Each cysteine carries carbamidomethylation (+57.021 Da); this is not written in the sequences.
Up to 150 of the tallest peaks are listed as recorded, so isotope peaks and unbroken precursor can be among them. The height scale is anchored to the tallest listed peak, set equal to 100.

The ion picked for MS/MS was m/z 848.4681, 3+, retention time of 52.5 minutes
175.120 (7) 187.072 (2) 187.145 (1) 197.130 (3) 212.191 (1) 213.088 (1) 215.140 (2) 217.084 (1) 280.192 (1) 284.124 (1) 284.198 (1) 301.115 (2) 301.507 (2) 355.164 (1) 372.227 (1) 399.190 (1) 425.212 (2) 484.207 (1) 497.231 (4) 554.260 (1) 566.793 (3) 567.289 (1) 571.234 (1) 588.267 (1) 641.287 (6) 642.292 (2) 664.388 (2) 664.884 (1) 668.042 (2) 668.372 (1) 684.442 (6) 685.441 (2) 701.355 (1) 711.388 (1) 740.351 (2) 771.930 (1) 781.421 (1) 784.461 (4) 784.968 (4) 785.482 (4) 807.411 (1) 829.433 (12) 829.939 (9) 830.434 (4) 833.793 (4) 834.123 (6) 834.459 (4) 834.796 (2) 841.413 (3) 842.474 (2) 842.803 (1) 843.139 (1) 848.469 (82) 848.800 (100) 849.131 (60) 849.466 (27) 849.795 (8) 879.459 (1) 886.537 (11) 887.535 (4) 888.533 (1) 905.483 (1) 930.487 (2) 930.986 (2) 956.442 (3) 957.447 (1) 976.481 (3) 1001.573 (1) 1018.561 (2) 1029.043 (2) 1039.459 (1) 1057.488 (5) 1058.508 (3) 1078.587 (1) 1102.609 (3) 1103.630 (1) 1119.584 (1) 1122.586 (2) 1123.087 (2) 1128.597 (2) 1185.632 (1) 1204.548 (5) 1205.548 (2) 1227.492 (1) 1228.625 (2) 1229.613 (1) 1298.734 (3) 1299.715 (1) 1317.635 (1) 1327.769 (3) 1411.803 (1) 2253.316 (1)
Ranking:
- GIIEEYRDRLPVTDTTPVVTLR	confident
Modifications: none
Molecular formula: C112H187N31O36
Protein match: Threonine synthase (thrC, A0ABY6IEM2)
Position in protein: 11-32
Observed mass: 2542.382 Da
Marked peaks: 175.120: y1 | 187.145: int(TL-CO) | 197.130: int(PV) | 215.140: int(TL) | 217.084: int(TD) | 284.198: b3 | 372.227: y3-NH3 | 566.793: b9^2 | 684.442: y6 | 685.441: y6+i | 771.930: b13^2 | 784.461: y14^2 | 784.968: y14^2+i | 785.482: y7 | 829.433: b14^2 | 829.939: b14^2+i | 830.434: b14^2+2i | 842.474: precursor-H2O^3 | 842.803: precursor-H2O^3+i | 843.139: precursor-H2O^3+2i | 848.469: precursor^3 | 848.800: precursor^3+i | 849.131: precursor^3+2i | 849.466: precursor^3+3i | 886.537: y8 | 887.535: y8+i | 888.533: y8+2i | 930.487: b16^2 | 930.986: b16^2+i | 976.481: b8 | 1001.573: y9 | 1102.609: y10 | 1119.584: b20-H2O^2 | 1128.597: b20^2 | 1228.625: b10-NH3 | 1298.734: y12 | 1411.803: y13

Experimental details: Biological source: Streptomyces peucetius subsp. caesius. Protease: trypsin. The instrument was Q Exactive HF, and the fragmentation method was HCD.